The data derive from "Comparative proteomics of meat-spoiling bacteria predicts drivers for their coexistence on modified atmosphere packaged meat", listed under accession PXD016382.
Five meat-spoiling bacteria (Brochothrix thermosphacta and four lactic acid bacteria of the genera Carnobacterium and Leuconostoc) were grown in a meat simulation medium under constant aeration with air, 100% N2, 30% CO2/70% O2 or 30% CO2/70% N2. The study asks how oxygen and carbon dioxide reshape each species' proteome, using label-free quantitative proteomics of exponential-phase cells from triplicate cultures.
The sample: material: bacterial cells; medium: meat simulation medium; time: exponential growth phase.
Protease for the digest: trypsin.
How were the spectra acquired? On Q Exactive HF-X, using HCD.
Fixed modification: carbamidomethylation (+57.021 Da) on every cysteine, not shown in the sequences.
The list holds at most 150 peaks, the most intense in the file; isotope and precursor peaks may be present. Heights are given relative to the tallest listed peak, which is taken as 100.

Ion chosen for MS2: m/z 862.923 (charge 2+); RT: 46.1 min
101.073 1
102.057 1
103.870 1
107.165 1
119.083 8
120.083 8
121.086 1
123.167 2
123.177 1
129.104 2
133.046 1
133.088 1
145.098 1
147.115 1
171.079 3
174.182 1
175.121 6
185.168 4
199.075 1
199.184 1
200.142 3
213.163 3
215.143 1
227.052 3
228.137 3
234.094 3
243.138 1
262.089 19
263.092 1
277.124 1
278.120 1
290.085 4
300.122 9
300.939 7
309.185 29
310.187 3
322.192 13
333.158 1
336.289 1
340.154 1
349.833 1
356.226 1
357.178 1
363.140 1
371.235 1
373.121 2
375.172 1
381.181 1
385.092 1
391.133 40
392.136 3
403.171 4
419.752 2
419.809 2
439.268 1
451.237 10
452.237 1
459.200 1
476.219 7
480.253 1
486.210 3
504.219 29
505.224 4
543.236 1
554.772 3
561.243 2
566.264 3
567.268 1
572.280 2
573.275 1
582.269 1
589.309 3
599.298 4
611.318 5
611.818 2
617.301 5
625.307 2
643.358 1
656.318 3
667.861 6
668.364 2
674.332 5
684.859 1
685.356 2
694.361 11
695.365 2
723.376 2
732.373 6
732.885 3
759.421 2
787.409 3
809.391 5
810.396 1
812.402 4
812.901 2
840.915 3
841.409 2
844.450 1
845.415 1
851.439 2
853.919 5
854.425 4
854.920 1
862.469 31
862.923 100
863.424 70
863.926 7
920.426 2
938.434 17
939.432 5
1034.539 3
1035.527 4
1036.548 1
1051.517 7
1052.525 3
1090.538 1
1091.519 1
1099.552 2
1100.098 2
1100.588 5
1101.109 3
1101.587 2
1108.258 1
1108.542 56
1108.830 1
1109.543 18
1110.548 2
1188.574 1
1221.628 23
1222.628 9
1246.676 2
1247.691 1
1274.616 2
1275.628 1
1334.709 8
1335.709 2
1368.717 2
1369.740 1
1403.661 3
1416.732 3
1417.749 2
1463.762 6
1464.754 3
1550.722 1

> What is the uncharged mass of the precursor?
The expression (m/z − 1.00728) × 2 evaluates to 1723.831 Da.

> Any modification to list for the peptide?
None.

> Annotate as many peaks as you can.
{"175.12": "y1 +R", "322.19": "y2 +F", "451.24": "y3 +E", "566.26": "y4 +D", "694.36": "y5 +K", "809.39": "y6 +D", "938.43": "y7 +E", "1051.52": "y8 +I", "1108.54": "y9 +G", "554.77": "y9++", "1221.63": "y10 +L", "611.32": "y10++", "1334.71": "y11 +L", "667.86": "y11++", "1463.76": "y12 +E", "812.40": "y13++ +C", "262.09": "b2 +TC", "391.13": "b3 +E", "504.22": "b4 +L", "617.30": "b5 +L", "674.33": "b6 +G", "787.41": "b7 +I", "1274.62": "b11", "1403.66": "b12 +E", "1550.72": "b13 +F", "920.43": "y7-H2O", "1090.54": "y9-H2O", "1091.52": "y9-NH3", "723.38": "y12-H2O++", "373.12": "b3-H2O", "486.21": "b4-H2O", "599.30": "b5-H2O", "656.32": "b6-H2O", "234.09": "a2", "363.14": "a3", "589.31": "a5", "759.42": "a7", "853.92": "parent-H2O++", "862.92": "parent++", "215.14": "internal EL-CO", "243.14": "internal EL", "277.12": "internal EF", "290.09": "internal CE", "403.17": "internal CEL", "102.06": "imm. E", "120.08": "imm. F", "133.05": "imm. C(cam)", "121.09": "imm. F 13C", "263.09": "b2 13C", "392.14": "b3 13C", "452.24": "y3 13C", "505.22": "b4 13C", "567.27": "y4 13C", "611.82": "y10++ 13C", "668.36": "y11++ 13C", "695.37": "y5 13C", "810.40": "y6 13C", "812.90": "y13++ 13C", "854.43": "parent-H2O++ 13C", "854.92": "parent-H2O++ 13C2", "863.42": "parent++ 13C", "863.93": "parent++ 13C2", "939.43": "y7 13C", "1052.53": "y8 13C", "1109.54": "y9 13C", "1110.55": "y9 13C2", "1222.63": "y10 13C", "1275.63": "b11 13C", "1335.71": "y11 13C", "1464.75": "y12 13C"}

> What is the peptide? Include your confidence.
TCELLGIEDKDEFR
Certainty: 0.99

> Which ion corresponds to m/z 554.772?
The ion at m/z 554.772 is y9++, corresponding to the last 9 residues (GIEDKDEFR), charge 2+.

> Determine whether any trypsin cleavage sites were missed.
Yes, 1; the enzyme did not cut after K10.